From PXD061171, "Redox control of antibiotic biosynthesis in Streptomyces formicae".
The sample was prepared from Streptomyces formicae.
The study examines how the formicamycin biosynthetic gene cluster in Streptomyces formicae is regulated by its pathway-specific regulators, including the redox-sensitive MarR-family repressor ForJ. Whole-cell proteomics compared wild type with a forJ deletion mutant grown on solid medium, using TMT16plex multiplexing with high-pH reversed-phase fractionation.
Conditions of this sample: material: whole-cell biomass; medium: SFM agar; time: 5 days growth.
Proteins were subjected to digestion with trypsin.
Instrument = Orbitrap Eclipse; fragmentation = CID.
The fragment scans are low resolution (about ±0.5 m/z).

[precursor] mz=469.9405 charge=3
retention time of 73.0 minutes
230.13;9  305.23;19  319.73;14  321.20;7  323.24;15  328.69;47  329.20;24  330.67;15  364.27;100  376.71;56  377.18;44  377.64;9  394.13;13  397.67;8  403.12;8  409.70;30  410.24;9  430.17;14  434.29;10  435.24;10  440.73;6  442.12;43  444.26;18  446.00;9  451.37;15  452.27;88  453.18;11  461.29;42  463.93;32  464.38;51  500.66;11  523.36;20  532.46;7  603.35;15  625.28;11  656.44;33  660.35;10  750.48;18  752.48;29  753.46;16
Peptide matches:
1. (tmtpro)-HLTPFFVSR (0.80)
2. something else (0.20)
Measured neutral mass: 1406.800 Da
Annotated peaks: 376.71 -> y6^2, 442.12 -> b1 or b5-H2O^2, 463.93 -> p-H2O^3, 656.44 -> b3, 752.48 -> y6